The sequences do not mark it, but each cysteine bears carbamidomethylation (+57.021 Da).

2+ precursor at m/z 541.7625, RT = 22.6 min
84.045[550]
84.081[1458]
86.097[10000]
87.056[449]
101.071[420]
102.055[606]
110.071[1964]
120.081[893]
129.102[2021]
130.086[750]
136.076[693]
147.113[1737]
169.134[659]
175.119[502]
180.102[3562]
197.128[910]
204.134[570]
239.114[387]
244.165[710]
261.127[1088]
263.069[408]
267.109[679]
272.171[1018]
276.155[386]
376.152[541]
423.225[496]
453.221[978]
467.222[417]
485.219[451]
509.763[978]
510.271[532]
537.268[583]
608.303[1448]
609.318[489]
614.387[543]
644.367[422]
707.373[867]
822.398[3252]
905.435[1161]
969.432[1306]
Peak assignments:
y(1) +K 147.113
y(2) +E 276.155
y(3) +F 423.225
y(4) +N 537.268
y(5) +A 608.303
y(6) +V 707.373
y(7) +D 822.398
y(8) +M[Oxidation] 969.432
y(8)++ 485.219
b(2) +IM[Oxidation] 261.127
b(3) +D 376.152
y(1)-H2O 129.102
y(1)-NH3 130.086
y(8)-CH4SO 905.435
y(8)-CH4SO++ 453.221
b(2)-CH4SO 197.128
p-CH4SO++ 509.763
int M[Oxidation]D 263.069
imm(E-H2O) 84.045
imm(K-NH3) 84.081
imm(L/I) 86.097
imm(N) 87.056
imm(E) 102.055
imm(F) 120.081
Candidates, best first:
  IM[Oxidation]DVANFEK 99%
Formula: C47H75N11O16S
Calculated mass: 1081.5114 Da
Precursor mass error: -0.9 ppm
Intensity explained: 71%
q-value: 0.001
Order taken from the database: none

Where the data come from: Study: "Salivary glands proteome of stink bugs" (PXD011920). Recorded for this sample: material: salivary glands (mature females); extract: soluble protein, trypsin digest. The protein sample was treated with trypsin for digestion. The peptides were measured on Q Exactive Plus.